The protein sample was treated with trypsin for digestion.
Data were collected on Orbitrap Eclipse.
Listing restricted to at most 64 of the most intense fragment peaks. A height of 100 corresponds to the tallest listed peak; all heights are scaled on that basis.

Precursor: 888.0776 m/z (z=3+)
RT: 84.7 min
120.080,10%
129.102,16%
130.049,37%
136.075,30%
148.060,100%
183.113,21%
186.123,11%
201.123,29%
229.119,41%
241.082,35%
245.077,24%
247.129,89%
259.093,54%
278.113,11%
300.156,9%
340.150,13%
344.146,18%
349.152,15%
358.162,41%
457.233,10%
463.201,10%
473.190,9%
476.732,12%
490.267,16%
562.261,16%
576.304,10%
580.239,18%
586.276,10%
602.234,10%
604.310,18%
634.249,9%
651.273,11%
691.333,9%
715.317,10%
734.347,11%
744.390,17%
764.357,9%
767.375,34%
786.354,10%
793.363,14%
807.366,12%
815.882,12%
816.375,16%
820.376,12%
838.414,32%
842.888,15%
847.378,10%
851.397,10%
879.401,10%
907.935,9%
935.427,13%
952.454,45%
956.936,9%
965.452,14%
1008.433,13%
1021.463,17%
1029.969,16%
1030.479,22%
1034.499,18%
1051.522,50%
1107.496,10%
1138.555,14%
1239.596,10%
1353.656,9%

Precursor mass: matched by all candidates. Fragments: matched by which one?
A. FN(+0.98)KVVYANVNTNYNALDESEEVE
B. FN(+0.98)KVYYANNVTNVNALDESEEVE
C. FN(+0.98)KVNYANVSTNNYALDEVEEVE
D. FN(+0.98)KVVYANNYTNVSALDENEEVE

Option C. Ion matches (b and y): 3 for A, 3 for B, 18 for C and 4 for D.

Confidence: good, 90%
Could also be: FNKVN(+0.98)YANVSTNNYALDEVEEVE (speculative, 5%)
Marked peaks, assuming the first: y1+ +E at 148.06, y2+ +V at 247.13, b4+ at 490.27, b5+ +N at 604.31, b6+ +Y at 767.38, b7+ +A at 838.41, b8+ +N at 952.45, b8++ at 476.73, b9+ +V at 1051.52, b10+ +S at 1138.56, b11+ +T at 1239.60, b12+ +N at 1353.66, b13++ +N at 734.35, b14++ +Y at 815.88, b15++ +A at 851.40, b16++ +L at 907.94, b17++ +D at 965.45, b18++ +E at 1029.97, y1-H2O+ at 130.05, y2-H2O+ at 229.12, y3-H2O+ at 358.16, y5-H2O+ at 586.28, y6-H2O+ at 715.32, b8-NH3+ at 935.43, b9-NH3+ at 1034.50, b14-NH3++ at 807.37, b15-NH3++ at 842.89, b17-NH3++ at 956.94, b18-NH3++ at 1021.46, int EE-H2O at 241.08, int DE at 245.08, int EE at 259.09, int NY at 278.11, int ALD at 300.16, int DEV at 344.15, int NYA at 349.15, int LDEV at 457.23, int DEVE at 473.19, F immonium at 120.08, Y immonium at 136.08, b18++ isotope at 1030.48